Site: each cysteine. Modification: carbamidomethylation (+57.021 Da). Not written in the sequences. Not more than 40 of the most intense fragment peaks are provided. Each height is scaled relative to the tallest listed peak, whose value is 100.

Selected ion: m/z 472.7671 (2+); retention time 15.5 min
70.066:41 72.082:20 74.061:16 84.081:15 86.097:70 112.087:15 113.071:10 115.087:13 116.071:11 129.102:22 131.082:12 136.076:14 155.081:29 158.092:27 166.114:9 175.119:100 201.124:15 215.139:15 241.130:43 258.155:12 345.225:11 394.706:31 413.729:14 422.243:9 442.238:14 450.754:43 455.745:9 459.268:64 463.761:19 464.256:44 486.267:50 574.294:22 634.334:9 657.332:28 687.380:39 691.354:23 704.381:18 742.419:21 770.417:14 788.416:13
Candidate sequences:
  TRLDNGLR | almost certain
Mods: none
Precursor error: -0.3 ppm
Intensity explained: 63%
Bond coverage: 7 of 7
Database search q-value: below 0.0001
Taxon: Frankia alni
Residues the ladder does not order: none
Fragment annotation:
- 175.119: y1
- 86.097: L/I immonium
- 459.268: y4
- 486.267: b4
- 464.256: p-NH3 2+
- 241.130: b2-NH3
- 687.380: y6
- 657.332: b6
- 158.092: y1-NH3
- 574.294: y5
- 742.419: a7
- 463.761: p-H2O 2+
- 74.061: a1
- 112.087: R-NH3 immonium
- 442.238: y4-NH3
- 413.729: y7-NH3 2+
- 770.417: b7
- 258.155: b2
- 345.225: y3
- 422.243: y7 2+

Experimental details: Species sampled: Frankia alni ACN14a. Conditions of this sample: strain: ACN14a. The proteins underwent trypsin digestion. The instrument was Q Exactive.